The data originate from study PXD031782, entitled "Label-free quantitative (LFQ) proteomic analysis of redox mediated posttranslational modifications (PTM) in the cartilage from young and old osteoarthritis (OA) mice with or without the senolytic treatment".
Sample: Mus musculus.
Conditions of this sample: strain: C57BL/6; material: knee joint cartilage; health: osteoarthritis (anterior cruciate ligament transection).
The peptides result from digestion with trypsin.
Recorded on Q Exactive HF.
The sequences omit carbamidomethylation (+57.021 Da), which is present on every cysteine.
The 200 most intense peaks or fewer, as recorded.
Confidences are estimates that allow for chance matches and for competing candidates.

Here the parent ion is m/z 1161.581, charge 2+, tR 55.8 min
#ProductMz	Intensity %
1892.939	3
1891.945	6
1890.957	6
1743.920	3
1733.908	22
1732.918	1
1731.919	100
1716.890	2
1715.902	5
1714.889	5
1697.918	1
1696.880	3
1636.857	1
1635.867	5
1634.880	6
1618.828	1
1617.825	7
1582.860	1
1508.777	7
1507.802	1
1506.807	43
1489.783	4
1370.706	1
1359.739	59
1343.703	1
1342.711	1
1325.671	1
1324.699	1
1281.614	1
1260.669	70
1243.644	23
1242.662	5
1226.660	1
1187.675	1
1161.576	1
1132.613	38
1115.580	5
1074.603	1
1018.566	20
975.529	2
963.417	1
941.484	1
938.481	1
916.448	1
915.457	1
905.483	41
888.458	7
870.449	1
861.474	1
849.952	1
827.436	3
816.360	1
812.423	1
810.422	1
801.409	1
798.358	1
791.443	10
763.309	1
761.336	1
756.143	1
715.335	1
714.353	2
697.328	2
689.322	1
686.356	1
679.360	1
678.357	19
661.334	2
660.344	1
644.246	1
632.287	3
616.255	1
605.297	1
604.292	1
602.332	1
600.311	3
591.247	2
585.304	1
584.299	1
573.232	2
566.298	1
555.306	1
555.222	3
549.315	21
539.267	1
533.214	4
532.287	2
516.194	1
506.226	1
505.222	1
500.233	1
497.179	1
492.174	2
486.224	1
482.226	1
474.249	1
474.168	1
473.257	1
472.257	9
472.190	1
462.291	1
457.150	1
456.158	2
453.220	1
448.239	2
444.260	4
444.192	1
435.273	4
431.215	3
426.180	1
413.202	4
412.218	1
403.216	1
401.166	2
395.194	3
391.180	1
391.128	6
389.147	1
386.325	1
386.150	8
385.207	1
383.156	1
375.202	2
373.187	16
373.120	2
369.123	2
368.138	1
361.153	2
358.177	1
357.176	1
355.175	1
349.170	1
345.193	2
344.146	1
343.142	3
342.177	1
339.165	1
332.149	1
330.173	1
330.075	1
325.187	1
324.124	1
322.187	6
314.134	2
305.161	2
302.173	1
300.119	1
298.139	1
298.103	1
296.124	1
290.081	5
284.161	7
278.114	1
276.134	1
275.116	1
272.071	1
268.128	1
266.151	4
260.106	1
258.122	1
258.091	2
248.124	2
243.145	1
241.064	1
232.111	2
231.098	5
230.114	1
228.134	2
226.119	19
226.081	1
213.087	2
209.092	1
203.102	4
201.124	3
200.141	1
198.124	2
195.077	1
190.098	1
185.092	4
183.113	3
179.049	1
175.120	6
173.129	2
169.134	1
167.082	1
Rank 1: VTTECPQFVQNINIENLFR [99%]
PTMs: only the fixed ones
Molecular formula: C102H160N28O32S
Matched intensity: 80%
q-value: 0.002
Observed mass: 2321.147 Da
Termini: one end was not made by the enzyme
Residues the ladder does not order: V1-T2
What each peak is:
y1: 175.12
y2: 322.19
y3: 435.27
y4: 549.32
y5: 678.36
y6: 791.44
y7: 905.48
y8: 1018.57
y9: 1132.61
y10: 1260.67
y11: 1359.74
y12: 1506.81
y13: 1634.88
y14: 1731.92
b2: 201.12
b3: 302.17
b4: 431.22
b5: 591.25
b7: 816.36
b8: 963.42
y2-NH3: 305.16
y4-NH3: 532.29
y5-H2O: 660.34
y5-NH3: 661.33
y7-NH3: 888.46
y9-NH3: 1115.58
y10-H2O: 1242.66
y10-NH3: 1243.64
y11-NH3: 1342.71
y12-NH3: 1489.78
y13-NH3: 1617.83
y14-NH3: 1714.89
b2-H2O: 183.11
b3-H2O: 284.16
b4-H2O: 413.20
b5-H2O: 573.23
a2: 173.13
a4: 403.22
precursor^2: 1161.58
TT-H2O internal: 185.09
PQ-CO internal: 198.12
VQ-CO internal: 200.14
TT internal: 203.10
TE-H2O internal: 213.09
PQ internal: 226.12
VQ internal: 228.13
TE internal: 231.10
CP internal: 258.09
EC-H2O internal: 272.07
QF internal: 276.13
EC internal: 290.08
NIE-H2O internal: 339.17
VQN internal: 342.18
NIE internal: 357.18
TEC-H2O internal: 373.12
PQF internal: 373.19
QFV internal: 375.20
CPQ internal: 386.15
TEC internal: 391.13
PQFV internal: 472.26
TTEC internal: 492.17
PQFVQ internal: 600.31
PQFVQN internal: 714.35
PQFV internal iso1: 473.26
y5 iso1: 679.36
y11-NH3 iso1: 1343.70
y12 iso1: 1507.80
y13-NH3 iso1: 1618.83
y14-NH3 iso1: 1715.90
y14-NH3 iso2: 1716.89
y14 iso1: 1732.92